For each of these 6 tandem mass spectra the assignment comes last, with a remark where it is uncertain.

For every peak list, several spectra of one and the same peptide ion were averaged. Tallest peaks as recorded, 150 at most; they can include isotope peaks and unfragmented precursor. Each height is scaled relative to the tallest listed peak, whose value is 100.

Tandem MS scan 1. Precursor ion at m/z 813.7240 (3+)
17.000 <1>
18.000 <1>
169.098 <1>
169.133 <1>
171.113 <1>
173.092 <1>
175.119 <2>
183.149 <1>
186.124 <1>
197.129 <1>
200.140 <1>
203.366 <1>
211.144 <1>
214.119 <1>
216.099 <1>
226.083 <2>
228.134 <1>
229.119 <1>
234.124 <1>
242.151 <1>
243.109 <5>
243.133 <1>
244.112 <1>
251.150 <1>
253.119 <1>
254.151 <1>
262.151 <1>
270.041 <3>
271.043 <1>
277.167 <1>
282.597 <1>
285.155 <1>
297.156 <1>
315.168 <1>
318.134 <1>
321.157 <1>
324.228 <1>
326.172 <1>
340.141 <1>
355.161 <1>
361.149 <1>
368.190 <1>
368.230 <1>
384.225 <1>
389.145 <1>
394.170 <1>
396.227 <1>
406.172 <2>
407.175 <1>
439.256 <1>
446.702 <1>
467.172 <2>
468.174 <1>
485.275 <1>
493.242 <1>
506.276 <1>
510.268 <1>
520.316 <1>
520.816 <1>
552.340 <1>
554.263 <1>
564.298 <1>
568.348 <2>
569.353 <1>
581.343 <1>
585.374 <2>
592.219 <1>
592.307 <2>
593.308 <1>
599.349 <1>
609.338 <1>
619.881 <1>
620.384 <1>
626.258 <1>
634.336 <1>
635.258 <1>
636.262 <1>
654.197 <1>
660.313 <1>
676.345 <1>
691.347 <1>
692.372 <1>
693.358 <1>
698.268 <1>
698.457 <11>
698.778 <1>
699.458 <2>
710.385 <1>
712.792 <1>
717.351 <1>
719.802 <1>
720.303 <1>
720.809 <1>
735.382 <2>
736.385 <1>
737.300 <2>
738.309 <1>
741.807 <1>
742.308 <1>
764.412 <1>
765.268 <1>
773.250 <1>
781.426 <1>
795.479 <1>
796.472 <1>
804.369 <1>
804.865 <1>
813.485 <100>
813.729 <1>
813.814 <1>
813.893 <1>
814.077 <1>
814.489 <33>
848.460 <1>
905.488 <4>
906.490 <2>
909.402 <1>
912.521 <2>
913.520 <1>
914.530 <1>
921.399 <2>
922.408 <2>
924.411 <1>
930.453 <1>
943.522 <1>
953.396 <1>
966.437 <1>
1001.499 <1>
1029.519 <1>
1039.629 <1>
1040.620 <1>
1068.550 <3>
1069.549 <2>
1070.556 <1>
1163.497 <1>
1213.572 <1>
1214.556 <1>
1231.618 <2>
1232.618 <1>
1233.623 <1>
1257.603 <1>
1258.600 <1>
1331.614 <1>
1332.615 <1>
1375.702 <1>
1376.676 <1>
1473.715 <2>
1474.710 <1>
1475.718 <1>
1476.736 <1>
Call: TASSGDYNK[+42.0470]NQYYGITAGPAYR
Confidence: 90%
PTMs: trimethylation on K9
Bond coverage: 10 of 21
Protein: Outer membrane protein X (ompX, P0A917)
Residues whose order the peaks leave open: T1-A2, S3-K9, N10-Q11, A17-G18, P19-Y21
Peaks accounted for:
b2: 173.092
y1: 175.119
internal AGPA: 297.156
y2-NH3: 321.157
y7++: 368.190
internal NQY: 406.172
internal NQY 13C: 407.175
y4: 506.276
y6: 634.336
y7: 735.382
y7 13C: 736.385
prec+++: 813.729
prec+++ 13C: 814.077
y8: 848.460
y9: 905.488
y9 13C: 906.490
b9: 966.437
y10: 1068.550
y10 13C: 1069.549
y10 13C2: 1070.556
y11: 1231.618
y11 13C: 1232.618
y11 13C2: 1233.623
y13: 1473.715
y13 13C: 1474.710
y13 13C2: 1475.718
y13 13C3: 1476.736

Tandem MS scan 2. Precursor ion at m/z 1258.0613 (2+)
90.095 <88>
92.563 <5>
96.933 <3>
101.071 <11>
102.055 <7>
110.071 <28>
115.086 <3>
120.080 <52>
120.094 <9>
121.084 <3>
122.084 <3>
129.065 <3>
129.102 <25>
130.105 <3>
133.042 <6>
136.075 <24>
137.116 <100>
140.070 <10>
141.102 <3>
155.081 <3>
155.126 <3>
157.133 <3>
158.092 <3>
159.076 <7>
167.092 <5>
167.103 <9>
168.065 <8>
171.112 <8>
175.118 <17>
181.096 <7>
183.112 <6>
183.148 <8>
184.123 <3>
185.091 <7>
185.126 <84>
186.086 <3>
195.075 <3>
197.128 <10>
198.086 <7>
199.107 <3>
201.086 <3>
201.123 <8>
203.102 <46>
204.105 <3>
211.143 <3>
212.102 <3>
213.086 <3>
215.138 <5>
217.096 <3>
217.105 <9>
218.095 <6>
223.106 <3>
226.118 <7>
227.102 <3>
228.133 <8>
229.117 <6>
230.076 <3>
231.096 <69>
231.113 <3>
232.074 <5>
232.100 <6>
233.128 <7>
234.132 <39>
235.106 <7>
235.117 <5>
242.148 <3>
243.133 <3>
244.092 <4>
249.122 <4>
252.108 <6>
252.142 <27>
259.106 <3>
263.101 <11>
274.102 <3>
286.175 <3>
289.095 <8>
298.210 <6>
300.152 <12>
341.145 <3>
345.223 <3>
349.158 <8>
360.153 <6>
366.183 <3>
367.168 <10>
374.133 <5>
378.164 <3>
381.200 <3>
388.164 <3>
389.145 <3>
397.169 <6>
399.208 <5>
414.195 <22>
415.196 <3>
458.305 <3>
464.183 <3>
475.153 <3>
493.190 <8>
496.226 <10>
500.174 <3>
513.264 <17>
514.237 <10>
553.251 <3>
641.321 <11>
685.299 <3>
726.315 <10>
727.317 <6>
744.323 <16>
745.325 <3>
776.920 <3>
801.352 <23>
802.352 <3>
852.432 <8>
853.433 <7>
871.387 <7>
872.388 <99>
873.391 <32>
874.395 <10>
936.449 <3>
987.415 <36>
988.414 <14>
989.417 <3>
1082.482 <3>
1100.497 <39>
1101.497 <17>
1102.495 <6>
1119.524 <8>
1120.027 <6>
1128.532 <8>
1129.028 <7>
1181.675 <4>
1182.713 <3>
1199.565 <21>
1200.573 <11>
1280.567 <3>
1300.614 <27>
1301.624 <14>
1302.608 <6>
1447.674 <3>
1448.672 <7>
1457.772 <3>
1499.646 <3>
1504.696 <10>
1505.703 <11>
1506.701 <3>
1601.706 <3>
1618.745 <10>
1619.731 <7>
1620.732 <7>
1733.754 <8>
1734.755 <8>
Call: TEFDK[+57.0215]DNGFTVLDAC[+57.0215]QVND[+57.0215]R[+57.0215]
Confidence: 20%
Next best: TEFDK[+57.0215]DNGFTVLD[+57.0215]AC[+57.0215]QVNDR[+57.0215] - 15%; TEFDK[+57.0215]D[+57.0215]NGFTVLDAC[+57.0215]QVNDR[+57.0215] - 10%; something else - 55%
The peaks do not settle the modification site.
Peaks accounted for, taking the likeliest candidate:
Q immonium: 101.071
E immonium: 102.055
F immonium: 120.080
F immonium 13C: 121.084
C(cam) immonium: 133.042
a2: 203.102
a2 13C: 204.105
b2-H2O: 213.086
b2: 231.096
b2 13C: 232.100
b3-H2O: 360.153
b3: 378.164
b4: 493.190

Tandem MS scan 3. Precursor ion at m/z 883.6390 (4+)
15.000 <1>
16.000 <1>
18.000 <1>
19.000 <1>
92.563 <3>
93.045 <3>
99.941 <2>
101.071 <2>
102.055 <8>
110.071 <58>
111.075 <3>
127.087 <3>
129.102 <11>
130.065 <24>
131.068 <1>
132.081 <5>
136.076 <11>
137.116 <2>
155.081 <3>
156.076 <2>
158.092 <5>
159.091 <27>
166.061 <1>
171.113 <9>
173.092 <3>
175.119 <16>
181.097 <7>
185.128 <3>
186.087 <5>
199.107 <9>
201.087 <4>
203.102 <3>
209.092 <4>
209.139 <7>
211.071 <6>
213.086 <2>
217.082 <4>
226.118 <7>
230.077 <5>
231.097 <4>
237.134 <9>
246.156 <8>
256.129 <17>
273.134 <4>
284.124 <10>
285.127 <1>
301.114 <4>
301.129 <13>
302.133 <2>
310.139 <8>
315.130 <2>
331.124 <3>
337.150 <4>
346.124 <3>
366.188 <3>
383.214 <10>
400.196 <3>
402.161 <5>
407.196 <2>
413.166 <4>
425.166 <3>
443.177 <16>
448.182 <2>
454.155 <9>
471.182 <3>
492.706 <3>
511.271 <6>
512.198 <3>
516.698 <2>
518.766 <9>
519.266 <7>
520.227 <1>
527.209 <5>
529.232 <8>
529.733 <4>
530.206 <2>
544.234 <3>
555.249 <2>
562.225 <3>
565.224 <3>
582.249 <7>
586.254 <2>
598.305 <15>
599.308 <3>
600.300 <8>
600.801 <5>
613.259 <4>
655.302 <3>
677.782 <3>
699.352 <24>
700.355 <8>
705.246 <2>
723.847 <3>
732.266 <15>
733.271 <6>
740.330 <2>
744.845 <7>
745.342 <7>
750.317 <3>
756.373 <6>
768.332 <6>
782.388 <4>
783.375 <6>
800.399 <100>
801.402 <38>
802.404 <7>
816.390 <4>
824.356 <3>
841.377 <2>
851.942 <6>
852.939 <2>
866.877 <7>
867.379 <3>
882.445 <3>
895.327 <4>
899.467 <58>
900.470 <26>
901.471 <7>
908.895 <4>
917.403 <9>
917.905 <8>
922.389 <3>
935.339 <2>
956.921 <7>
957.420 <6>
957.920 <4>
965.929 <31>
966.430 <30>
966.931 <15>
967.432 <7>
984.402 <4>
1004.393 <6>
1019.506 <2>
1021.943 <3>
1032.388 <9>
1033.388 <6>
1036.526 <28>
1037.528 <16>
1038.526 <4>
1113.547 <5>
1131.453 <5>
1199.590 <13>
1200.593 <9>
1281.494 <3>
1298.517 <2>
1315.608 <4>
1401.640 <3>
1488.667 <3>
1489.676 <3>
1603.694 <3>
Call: R[+10.0083]M[+15.9949]AEENKWTDNAEPTEDSSDYHVTTSQHAR
Confidence: 85%
Next best: R[+10.0083]MAEENKW[+15.9949]TDNAEPTEDSSDYHVTTSQHAR - 15%
The peaks do not settle the modification site.
PTMs: a heavy SILAC label on R1 and oxidation on M2
Bond coverage: 15 of 29
Protein: Translation initiation factor IF-2 (infB, P0A705)
Residues whose order the peaks leave open: R1-E13, S18-D20
Peaks accounted for, taking the likeliest candidate:
Q immonium: 101.071
E immonium: 102.055
H immonium: 110.071
H immonium 13C: 111.075
Y immonium: 136.076
y1-NH3: 158.092
W immonium: 159.091
internal PT-CO: 171.113
internal AE-CO: 173.092
y1: 175.119
internal PT-H2O: 181.097
internal NA: 186.087
internal PT: 199.107
internal AE: 201.087
internal TT: 203.102
internal HV-CO: 209.139
internal TE-H2O: 213.086
internal TD: 217.082
internal DN: 230.077
internal TE: 231.097
internal HV: 237.134
y2: 246.156
internal YH-CO: 273.134
internal DNA: 301.114
internal YH: 301.129
internal YH 13C: 302.133
internal NAE: 315.130
internal TDN: 331.124
internal TED: 346.124
y3-NH3: 366.188
y3: 383.214
internal YHV: 400.196
internal TDNA: 402.161
internal PTED: 443.177
y4: 511.271
y9++: 518.766
y9++ 13C: 519.266
internal PTEDS: 530.206
y5: 598.305
y5 13C: 599.308
y10++: 600.300
y10++ 13C: 600.801
y6: 699.352
y6 13C: 700.355
y13++: 744.845
y13++ 13C: 745.342
y7-H2O: 782.388
y7-NH3: 783.375
y7: 800.399
y7 13C: 801.402
y7 13C2: 802.404
y15++: 866.877
y15++ 13C: 867.379
y8: 899.467
y8 13C: 900.470
y8 13C2: 901.471
y16-NH3++: 908.895
y16++: 917.403
y16++ 13C: 917.905
y17-H2O++: 956.921
y17-H2O++ 13C: 957.420
y17-H2O++ 13C2: 957.920
y17++: 965.929
y17++ 13C: 966.430
y17++ 13C2: 966.931
y17++ 13C3: 967.432
y9-NH3: 1019.506
y18-NH3++: 1021.943
y9: 1036.526
y9 13C: 1037.528
y9 13C2: 1038.526
y10: 1199.590
y10 13C: 1200.593
y13: 1488.667
y13 13C: 1489.676
y14: 1603.694

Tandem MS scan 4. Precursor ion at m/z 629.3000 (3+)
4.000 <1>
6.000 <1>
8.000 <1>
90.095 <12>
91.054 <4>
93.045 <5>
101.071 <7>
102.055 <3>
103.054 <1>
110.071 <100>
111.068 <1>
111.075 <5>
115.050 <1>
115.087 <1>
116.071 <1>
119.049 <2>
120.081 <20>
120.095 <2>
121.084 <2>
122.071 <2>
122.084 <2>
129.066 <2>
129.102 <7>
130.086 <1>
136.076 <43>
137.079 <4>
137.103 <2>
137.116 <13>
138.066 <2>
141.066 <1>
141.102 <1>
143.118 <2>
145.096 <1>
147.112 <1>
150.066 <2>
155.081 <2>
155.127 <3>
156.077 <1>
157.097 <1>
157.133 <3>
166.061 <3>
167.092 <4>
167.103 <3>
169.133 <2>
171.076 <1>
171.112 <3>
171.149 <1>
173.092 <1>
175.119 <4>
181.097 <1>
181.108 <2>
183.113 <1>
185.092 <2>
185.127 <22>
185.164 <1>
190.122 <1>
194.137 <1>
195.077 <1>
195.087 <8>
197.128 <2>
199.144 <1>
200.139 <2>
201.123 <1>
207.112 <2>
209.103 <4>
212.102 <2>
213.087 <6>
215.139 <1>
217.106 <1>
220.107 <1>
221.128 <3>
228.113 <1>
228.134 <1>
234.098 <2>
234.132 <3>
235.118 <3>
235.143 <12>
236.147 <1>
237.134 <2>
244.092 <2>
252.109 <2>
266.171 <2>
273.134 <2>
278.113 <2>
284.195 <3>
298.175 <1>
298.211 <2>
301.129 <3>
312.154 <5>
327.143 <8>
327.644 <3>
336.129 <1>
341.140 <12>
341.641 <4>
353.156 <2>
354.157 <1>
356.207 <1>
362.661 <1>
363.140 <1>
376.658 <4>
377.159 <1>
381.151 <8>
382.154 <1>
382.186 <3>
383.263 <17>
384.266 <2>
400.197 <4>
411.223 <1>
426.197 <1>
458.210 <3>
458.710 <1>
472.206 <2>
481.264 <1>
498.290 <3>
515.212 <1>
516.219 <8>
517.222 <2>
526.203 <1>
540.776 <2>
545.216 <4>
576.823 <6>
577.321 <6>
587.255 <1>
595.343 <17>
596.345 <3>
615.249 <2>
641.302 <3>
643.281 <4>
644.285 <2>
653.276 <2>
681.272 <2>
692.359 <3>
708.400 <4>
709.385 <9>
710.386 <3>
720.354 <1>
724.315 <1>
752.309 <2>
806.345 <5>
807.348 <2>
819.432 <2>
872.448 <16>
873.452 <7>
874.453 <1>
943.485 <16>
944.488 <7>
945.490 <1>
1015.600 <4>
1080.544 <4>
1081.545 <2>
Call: YVHGGEYHAYNPDVVR[+10.0083]
Confidence: 99%
PTMs: a heavy SILAC label on R16
Bond coverage: 11 of 15
Protein: Glutamate synthase [NADPH] large chain (gltB, P09831)
Residues whose order the peaks leave open: Y1-H3, G4-E6
Peaks accounted for:
E immonium: 102.055
H immonium: 110.071
H immonium 13C: 111.075
internal GG: 115.050
Y immonium: 136.076
Y immonium 13C: 137.079
internal HG-CO: 167.092
internal VV-CO: 171.149
internal HA-CO: 181.108
internal PD-CO: 185.092
y1: 185.127
internal HG: 195.087
internal VV: 199.144
internal HA: 209.103
internal NP: 212.102
internal PD: 213.087
b4-H2O++: 220.107
a2: 235.143
a2 13C: 236.147
internal VH: 237.134
internal GGE: 244.092
internal HGG: 252.109
internal YH-CO: 273.134
internal YN: 278.113
y2: 284.195
y5++: 298.175
internal YH: 301.129
internal PDV: 312.154
internal HGGE: 381.151
internal HGGE 13C: 382.154
b3-H2O: 382.186
y3: 383.263
y3 13C: 384.266
b3: 400.197
internal PDVV: 411.223
internal NPDV: 426.197
b8++: 472.206
y4-NH3: 481.264
y4: 498.290
y9++: 540.776
y5: 595.343
y5 13C: 596.345
b6: 643.281
b6 13C: 644.285
y6-NH3: 692.359
y6: 709.385
y6 13C: 710.386
b7: 806.345
b7 13C: 807.348
y7: 872.448
y7 13C: 873.452
y7 13C2: 874.453
y8: 943.485
y8 13C: 944.488
y8 13C2: 945.490
y9: 1080.544
y9 13C: 1081.545

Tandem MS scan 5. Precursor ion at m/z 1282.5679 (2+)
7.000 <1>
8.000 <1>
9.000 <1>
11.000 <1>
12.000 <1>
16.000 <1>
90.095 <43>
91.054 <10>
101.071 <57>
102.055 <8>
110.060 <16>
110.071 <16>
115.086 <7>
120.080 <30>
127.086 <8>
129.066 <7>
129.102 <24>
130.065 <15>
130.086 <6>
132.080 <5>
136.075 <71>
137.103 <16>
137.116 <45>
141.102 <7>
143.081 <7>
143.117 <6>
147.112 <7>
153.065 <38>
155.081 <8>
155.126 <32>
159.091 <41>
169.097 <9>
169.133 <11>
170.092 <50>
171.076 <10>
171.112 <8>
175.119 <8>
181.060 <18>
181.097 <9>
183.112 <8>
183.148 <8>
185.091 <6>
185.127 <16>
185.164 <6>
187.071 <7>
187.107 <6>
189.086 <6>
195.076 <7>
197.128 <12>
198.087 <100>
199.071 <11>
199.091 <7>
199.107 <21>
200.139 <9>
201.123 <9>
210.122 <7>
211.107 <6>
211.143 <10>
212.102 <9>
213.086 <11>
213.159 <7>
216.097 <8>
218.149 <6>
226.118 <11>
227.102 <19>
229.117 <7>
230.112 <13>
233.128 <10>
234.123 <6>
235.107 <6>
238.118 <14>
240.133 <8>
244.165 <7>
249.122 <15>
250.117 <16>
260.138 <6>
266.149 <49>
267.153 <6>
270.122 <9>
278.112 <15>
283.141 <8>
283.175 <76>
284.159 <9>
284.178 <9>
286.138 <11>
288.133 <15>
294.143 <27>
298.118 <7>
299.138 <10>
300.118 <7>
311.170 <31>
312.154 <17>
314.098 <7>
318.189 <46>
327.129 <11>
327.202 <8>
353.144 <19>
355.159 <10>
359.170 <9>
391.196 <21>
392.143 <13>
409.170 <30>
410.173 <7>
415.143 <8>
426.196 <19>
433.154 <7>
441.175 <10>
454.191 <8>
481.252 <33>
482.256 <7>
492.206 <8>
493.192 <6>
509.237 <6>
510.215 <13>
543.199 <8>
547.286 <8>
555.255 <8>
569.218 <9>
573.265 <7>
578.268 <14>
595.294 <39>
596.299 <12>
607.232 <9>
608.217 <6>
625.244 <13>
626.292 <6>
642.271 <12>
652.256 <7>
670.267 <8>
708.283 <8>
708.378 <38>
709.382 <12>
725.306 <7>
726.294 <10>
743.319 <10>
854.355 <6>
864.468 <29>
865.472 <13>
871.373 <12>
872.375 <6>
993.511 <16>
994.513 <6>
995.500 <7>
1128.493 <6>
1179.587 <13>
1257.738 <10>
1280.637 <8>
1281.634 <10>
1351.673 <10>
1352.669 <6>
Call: MNIDTDTQW[+58.0055]ATWEGVLNYYK[+58.0055]
Confidence: 60%
Next best: something else - 40%
Peaks accounted for:
Q immonium: 101.071
E immonium: 102.055
Y immonium: 136.075
W immonium: 159.091
y1-H2O: 187.107
b3: 359.170

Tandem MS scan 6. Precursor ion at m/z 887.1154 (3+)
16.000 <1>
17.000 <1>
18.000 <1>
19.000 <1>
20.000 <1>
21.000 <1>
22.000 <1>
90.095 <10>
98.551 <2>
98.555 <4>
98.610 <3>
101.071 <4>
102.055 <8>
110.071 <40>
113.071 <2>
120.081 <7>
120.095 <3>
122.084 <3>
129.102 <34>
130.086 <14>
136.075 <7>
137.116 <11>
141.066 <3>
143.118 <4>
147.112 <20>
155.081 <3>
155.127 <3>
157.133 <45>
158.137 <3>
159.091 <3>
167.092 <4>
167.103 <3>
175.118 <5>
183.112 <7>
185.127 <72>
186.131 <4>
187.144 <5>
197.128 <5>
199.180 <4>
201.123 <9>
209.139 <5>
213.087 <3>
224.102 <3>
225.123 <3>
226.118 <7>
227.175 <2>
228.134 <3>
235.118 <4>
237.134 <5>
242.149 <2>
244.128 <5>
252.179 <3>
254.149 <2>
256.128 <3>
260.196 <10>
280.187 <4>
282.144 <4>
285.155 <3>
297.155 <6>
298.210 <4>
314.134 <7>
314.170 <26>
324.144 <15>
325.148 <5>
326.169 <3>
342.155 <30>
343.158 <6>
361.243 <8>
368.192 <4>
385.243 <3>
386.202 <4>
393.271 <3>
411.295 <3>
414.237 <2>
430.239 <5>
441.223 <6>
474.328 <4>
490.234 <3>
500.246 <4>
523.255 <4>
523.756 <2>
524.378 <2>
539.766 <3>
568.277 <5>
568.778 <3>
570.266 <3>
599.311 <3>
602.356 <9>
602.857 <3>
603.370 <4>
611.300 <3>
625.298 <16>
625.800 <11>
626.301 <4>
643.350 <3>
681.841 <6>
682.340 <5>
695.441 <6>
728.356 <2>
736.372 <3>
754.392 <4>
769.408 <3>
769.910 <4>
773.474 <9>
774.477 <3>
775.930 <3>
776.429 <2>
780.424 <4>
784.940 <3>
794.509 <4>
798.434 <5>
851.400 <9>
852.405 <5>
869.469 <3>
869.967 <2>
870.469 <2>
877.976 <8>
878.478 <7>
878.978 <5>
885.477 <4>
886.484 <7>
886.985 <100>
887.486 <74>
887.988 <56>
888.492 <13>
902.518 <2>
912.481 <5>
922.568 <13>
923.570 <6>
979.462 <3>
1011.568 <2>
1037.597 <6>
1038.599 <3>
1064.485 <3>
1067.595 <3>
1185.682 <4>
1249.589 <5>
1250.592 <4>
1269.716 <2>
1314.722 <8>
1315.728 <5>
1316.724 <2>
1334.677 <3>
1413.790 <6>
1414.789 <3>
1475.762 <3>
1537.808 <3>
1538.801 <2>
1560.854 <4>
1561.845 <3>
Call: ALEVADKANPDMS[+114.0429]AMVEGIELTLK
Confidence: 99%
PTMs: a diglycine remnant of ubiquitin on S13
Bond coverage: 11 of 23
Protein: Protein GrpE (grpE, P09372)
Residues whose order the peaks leave open: A1-L2, V4-A8, P10-V16, G18-I19
Peaks accounted for:
E immonium: 102.055
y1-H2O: 129.102
y1-NH3: 130.086
y1: 147.112
a2: 157.133
a2 13C: 158.137
b2: 185.127
b2 13C: 186.131
y2: 260.196
b3: 314.170
y3: 361.243
internal ADKA: 386.202
internal VADK: 414.237
y4: 474.328
y5: 603.370
y7: 773.474
y7 13C: 774.477
b8-H2O: 780.424
b8: 798.434
y8: 902.518
b9: 912.481

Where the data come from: Sample organism: Escherichia coli. Frag. method: HCD.